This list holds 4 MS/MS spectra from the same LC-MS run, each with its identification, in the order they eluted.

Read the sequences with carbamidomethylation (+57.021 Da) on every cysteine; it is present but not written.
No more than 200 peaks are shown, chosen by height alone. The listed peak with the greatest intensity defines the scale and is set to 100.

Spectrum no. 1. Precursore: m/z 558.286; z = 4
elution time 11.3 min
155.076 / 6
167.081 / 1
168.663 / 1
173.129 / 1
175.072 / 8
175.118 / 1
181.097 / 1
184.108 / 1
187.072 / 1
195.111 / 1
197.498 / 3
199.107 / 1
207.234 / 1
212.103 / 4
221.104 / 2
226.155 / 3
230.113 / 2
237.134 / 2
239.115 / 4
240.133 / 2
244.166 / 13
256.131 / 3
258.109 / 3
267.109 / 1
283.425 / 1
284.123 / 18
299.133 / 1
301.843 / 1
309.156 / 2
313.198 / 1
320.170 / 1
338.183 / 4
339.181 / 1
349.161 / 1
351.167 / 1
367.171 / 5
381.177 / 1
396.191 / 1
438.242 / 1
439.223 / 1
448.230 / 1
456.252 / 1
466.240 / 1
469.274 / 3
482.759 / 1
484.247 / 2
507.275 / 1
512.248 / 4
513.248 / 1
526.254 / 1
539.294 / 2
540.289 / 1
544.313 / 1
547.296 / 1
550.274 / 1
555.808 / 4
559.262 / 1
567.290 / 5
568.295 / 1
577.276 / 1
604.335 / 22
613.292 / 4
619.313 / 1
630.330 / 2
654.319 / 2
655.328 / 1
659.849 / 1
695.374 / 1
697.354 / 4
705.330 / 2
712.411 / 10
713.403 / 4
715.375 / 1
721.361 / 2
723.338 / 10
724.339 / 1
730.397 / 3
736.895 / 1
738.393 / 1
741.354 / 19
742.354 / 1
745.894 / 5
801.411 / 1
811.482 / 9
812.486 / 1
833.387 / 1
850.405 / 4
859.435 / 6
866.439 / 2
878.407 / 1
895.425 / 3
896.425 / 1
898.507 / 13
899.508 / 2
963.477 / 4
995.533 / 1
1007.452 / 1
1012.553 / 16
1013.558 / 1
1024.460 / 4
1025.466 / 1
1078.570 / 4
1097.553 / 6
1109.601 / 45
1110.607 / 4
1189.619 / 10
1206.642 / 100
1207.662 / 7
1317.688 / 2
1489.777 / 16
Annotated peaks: 175.072: b2, 184.108: internal PN-CO, 187.072: internal GE, 195.111: internal PP, 212.103: internal PN, 221.104: internal HT-H2O, 226.155: y2-H2O, 230.113: internal TQ, 237.134: internal VH, 239.115: internal HT, 244.166: y2, 258.109: b3-H2O, 284.123: internal PGE, 299.133: internal PNS, 309.156: internal PPN, 313.198: y5++, 338.183: y9+++, 349.161: internal HTQ-H2O, 367.171: internal HTQ, 381.177: internal PGEP, 466.240: internal VHTQ, 469.274: y4, 484.247: a5, 512.248: b5, 513.248: b5 isotope, 613.292: b6, 619.313: y17+++, 659.849: y12-NH3++, 695.374: y6-NH3, 712.411: y6, 723.338: b7-H2O, 724.339: b7-H2O isotope, 741.354: b7, 742.354: b7 isotope, 811.482: y7, 812.486: y7 isotope, 878.407: b9-NH3, 895.425: b9, 896.425: b9 isotope, 898.507: y8, 899.508: y8 isotope, 995.533: y9-NH3, 1007.452: b10-NH3, 1012.553: y9, 1013.558: y9 isotope, 1024.460: b10, 1025.466: b10 isotope, 1109.601: y10, 1110.607: y10 isotope, 1189.619: y11-NH3, 1206.642: y11, 1317.688: y12-H2O, 1489.777: y14
Interpretation: SSTVHTQPGEPPNSVSRPQPK (very strong)
Share of listed intensity explained: 74% | Cleavages seen: 15 of 20 | Order not shown by the fragments: T3-V4, P8-G9, P18-Q19, P20-K21

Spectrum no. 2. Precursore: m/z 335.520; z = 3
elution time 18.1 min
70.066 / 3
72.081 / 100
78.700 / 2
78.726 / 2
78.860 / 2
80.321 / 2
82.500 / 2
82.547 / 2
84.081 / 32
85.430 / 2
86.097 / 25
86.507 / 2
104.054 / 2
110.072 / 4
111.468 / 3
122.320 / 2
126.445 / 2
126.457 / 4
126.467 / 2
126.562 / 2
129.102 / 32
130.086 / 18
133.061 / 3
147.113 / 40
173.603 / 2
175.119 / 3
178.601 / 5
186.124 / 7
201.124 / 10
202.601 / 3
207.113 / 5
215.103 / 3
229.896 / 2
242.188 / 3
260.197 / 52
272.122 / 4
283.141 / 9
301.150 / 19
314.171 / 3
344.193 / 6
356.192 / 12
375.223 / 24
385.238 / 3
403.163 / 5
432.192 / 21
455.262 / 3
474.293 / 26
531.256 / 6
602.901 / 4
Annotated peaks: 72.081: imm V, 84.081: imm K-NH3, 86.097: imm L/I, 104.054: imm M, 129.102: y1-H2O, 130.086: y1-NH3, 147.113: y1, 186.124: b2, 215.103: internal VD, 242.188: y2-H2O, 260.197: y2, 283.141: b3-H2O, 301.150: b3, 314.171: internal VVD, 344.193: y6-NH3++, 375.223: y3, 432.192: b4, 474.293: y4, 531.256: b5
Interpretation: GKDMVVDIK (very strong)
Share of listed intensity explained: 81% | Cleavages seen: 7 of 8 | Order not shown by the fragments: G1-K2

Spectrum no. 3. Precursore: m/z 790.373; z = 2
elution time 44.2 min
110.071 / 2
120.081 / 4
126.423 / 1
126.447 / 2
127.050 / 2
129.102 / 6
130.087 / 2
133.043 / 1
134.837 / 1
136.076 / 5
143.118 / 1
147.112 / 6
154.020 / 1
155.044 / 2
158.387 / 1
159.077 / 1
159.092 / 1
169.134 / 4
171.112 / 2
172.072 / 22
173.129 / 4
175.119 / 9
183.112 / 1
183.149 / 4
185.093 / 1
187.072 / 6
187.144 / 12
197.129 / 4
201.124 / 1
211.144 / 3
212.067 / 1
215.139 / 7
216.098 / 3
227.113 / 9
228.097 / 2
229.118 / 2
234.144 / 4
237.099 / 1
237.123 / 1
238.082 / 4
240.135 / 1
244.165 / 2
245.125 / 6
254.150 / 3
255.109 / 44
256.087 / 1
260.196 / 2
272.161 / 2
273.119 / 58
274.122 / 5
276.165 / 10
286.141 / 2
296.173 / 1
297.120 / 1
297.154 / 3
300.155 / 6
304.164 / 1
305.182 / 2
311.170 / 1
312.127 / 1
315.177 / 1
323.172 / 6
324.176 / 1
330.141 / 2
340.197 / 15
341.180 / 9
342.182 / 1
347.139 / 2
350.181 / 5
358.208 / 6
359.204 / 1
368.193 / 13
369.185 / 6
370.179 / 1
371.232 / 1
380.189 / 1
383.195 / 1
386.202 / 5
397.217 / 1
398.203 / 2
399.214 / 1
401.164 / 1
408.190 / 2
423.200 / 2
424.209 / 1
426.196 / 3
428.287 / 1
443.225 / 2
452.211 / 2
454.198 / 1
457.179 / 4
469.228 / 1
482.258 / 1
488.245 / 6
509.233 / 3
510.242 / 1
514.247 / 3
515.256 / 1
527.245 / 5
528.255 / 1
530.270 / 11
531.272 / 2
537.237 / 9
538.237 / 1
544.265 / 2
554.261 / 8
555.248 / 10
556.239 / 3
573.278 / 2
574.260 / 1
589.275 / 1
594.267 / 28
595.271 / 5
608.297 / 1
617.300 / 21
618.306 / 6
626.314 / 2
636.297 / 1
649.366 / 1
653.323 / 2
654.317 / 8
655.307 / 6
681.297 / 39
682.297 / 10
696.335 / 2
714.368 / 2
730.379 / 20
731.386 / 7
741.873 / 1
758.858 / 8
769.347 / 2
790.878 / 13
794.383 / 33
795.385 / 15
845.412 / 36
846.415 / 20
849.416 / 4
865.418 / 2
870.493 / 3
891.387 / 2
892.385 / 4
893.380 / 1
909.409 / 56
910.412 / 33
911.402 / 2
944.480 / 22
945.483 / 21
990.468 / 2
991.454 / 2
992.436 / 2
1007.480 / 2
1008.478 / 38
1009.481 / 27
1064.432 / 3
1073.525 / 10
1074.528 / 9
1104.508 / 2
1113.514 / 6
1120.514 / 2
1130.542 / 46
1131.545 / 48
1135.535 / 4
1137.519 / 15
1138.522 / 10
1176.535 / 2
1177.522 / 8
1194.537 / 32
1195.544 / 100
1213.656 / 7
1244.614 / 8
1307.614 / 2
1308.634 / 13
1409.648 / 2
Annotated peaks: 143.118: internal LG-CO, 155.044: b2-NH3, 159.077: internal GE-CO, 171.112: internal LG, 172.072: b2, 173.129: internal LS-CO, 175.119: y1, 183.112: internal LS-H2O, 187.072: internal GE, 187.144: internal TL-CO, 197.129: internal TL-H2O, 201.124: internal LS, 215.139: internal TL, 216.098: internal NT, 229.118: internal EV, 245.125: a3, 254.150: internal TLG-H2O, 255.109: b3-H2O, 272.161: internal TLG, 273.119: b3, 274.122: b3 isotope, 276.165: y2, 286.141: internal GEV, 300.155: internal LGE, 358.208: a4, 359.204: y3-CH4SO, 368.193: b4-H2O, 386.202: b4, 401.164: internal GEVD, 423.200: y3, 426.196: b5-NH3, 443.225: b5, 530.270: y5-CH4SO, 531.272: y5-CH4SO isotope, 537.237: y4, 538.237: y4 isotope, 554.261: b6-H2O, 555.248: b6-NH3, 594.267: y5, 595.271: y5 isotope, 617.300: y6-CH4SO, 618.306: y6-CH4SO isotope, 653.323: b7-H2O, 654.317: y12++, 681.297: y6, 682.297: y6 isotope, 696.335: y13-NH3++, 730.379: y7-CH4SO, 731.386: y7-CH4SO isotope, 794.383: y7, 795.385: y7 isotope, 845.412: y8-CH4SO, 846.415: y8-CH4SO isotope, 891.387: y8-H2O, 892.385: y8-NH3, 909.409: y8, 910.412: y8 isotope, 944.480: y9-CH4SO, 945.483: y9-CH4SO isotope, 990.468: y9-H2O, 991.454: y9-NH3, 1008.478: y9, 1009.481: y9 isotope, 1073.525: y10-CH4SO, 1074.528: y10-CH4SO isotope, 1130.542: y11-CH4SO, 1131.545: y11-CH4SO isotope, 1137.519: y10, 1138.522: y10 isotope, 1176.535: y11-H2O, 1177.522: y11-NH3, 1194.537: y11, 1307.614: y12
Interpretation: GNTLGEVDLSGNM[Oxidation]TR (very strong)
Share of listed intensity explained: 71% | Cleavages seen: 13 of 14 | Order not shown by the fragments: G1-N2

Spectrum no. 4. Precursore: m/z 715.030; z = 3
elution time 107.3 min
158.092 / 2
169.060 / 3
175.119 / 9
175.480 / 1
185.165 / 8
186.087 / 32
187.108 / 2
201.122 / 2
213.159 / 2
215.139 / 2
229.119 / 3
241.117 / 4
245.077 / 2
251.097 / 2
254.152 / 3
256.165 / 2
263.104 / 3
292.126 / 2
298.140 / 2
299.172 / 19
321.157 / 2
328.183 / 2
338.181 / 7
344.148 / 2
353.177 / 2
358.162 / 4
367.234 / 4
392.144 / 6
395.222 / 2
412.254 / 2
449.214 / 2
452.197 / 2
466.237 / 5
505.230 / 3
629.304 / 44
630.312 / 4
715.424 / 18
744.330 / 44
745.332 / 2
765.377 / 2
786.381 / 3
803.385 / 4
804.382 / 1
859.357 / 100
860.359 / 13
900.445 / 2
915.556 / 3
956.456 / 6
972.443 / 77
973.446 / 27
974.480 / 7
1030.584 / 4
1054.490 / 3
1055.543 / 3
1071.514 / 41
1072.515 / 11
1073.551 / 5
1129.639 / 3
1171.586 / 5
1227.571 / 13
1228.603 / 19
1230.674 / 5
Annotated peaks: 158.092: a2, 169.060: b2-NH3, 175.119: y1, 185.165: internal VL-CO, 186.087: b2, 201.122: internal LD-CO, 213.159: internal VL, 229.119: internal LD, 245.077: internal DE, 256.165: internal GVV, 263.104: internal FD, 299.172: b3, 321.157: y2-NH3, 338.181: y2, 344.148: internal LDD, 358.162: internal DEI, 392.144: internal FDE, 395.222: b4-NH3, 412.254: b4, 449.214: y3-NH3, 466.237: y3, 505.230: internal LFDE, 629.304: y4, 630.312: y4 isotope, 744.330: y5, 745.332: y5 isotope, 803.385: b7, 804.382: b7 isotope, 859.357: y6, 860.359: y6 isotope, 972.443: y7, 973.446: y7 isotope, 1054.490: y8-NH3, 1055.543: b10-NH3, 1071.514: y8, 1072.515: y8 isotope
Interpretation: ANLLFDEIGVVLDDYQYR (very strong)
Share of listed intensity explained: 80% | Cleavages seen: 12 of 17 | Order not shown by the fragments: A1-N2, F5-E7, I8-V10

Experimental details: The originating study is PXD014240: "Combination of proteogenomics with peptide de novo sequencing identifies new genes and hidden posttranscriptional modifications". Biological source: Sordaria macrospora. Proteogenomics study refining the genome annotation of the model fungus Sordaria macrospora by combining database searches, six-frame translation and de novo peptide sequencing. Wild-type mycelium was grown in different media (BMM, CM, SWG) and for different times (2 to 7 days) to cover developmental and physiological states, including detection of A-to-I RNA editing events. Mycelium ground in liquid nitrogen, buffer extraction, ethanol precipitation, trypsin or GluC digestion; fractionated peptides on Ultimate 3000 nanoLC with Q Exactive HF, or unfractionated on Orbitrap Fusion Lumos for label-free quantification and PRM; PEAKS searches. Recorded for this sample: strain: R19027 (wild type); genotype: wild type; genome: PRJNA391581; material: mycelium; time: 7 days; medium: BMM liquid medium; method: trypsin digestion, pH 8. Peptides were generated by digestion with trypsin.